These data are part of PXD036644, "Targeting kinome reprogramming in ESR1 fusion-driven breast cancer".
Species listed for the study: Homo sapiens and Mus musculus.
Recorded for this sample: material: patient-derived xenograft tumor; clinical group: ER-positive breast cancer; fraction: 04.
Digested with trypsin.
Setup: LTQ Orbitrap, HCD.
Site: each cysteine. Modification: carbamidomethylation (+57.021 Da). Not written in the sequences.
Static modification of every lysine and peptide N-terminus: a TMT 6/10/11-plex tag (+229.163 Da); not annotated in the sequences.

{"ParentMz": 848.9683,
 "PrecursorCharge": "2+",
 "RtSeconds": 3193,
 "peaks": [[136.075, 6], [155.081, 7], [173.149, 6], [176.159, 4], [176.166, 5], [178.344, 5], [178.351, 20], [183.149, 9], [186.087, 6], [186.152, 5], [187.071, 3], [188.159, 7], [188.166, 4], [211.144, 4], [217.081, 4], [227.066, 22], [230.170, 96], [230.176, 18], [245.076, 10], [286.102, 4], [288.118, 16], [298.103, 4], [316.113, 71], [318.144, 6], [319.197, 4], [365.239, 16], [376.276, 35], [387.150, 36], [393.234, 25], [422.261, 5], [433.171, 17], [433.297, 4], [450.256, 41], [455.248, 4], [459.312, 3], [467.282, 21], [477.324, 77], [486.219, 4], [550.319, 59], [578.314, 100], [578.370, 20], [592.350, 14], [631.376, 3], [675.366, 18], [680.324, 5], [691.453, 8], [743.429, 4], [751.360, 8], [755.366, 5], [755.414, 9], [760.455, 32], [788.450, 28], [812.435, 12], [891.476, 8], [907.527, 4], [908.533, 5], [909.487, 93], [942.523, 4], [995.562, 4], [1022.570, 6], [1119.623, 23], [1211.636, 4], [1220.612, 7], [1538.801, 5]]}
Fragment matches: 376.276 = y1 +K, 477.324 = y2 +T, 592.350 = y3 +D, 755.414 = y4 +Y, 812.435 = y5 +G, 909.487 = y6 +P, 455.248 = y6++, 1022.570 = y7 +L, 1119.623 = y8 +P, 393.234 = b1 +Y, 450.256 = b2 +G, 578.314 = b3 +Q, 675.366 = b4 +P, 788.450 = b5 +L, 942.523 = b7 +PG, 1220.612 = b9 +YD, 459.312 = y2-H2O, 891.476 = y6-H2O, 365.239 = a1, 422.261 = a2, 550.319 = a3, 760.455 = a5, 155.081 = PG internal, 183.149 = PL-CO internal, 186.087 = GQ internal, 211.144 = PL internal, 217.081 = DT internal, 318.144 = PGY internal, 433.171 = PGYD internal, 136.075 = imm(Y), 230.170 = tag ion
Peptide: YGQPLPGYDTK
Assignment confidence: near certain
Mods: only the fixed ones
Chemical formula: C73[13C]8H123N15[15N]2O22
Calculated mass: 1695.9238 Da
Error: -1.0 ppm
Share of listed intensity explained: 69%
Backbone bonds with an ion: 10 of 10
Protein: Insulin-like growth factor-binding protein 3 (Igfbp3, P47878)
Protein positions: 269-279
Measured neutral mass: 1695.922 Da
Stretches of unproven order: none